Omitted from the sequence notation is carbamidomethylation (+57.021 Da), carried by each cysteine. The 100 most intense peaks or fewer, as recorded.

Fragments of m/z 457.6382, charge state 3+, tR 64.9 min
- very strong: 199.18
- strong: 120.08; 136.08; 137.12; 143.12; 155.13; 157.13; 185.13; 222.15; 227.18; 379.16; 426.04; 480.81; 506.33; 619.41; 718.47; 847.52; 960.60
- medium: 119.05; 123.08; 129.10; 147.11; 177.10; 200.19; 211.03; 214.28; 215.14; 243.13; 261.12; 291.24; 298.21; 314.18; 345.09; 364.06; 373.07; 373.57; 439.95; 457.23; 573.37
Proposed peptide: LIALLEVLSQK(+8.01)K(+8.01)
Probability correct: 0.99
Other possibilities: none
Mods: a heavy SILAC label on K11 and a heavy SILAC label on K12 | Elemental formula: C51[13C]12H115N11[15N]4O17 | Theoretical neutral mass: 1369.8879 Da | Matched intensity: 62% | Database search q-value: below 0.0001 | Neutral mass: 1369.893 Da
Explained peaks: y1 (155.13); y2 (291.24); y4 (506.33); y5 (619.41); y6 (718.47); y7 (847.52); y8 (960.60); y8^2 (480.81); b2 (227.18); b3 (298.21); y1-H2O (137.12); a2 (199.18); internal IA-CO (157.13); internal IA (185.13); internal LE-CO (215.14); internal LE (243.13); a2 isotope (200.19)

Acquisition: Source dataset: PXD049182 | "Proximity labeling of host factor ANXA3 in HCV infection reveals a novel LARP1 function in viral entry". Sample conditions: organism: Homo sapiens; hepatitis C virus; strain: Huh7.5; material: cell lysate streptavidin pull-down; extract: biotinylated proteins, streptavidin enrichment, in-gel trypsin digest. Digest: trypsin. Spectra from Q Exactive, fragmentation method HCD.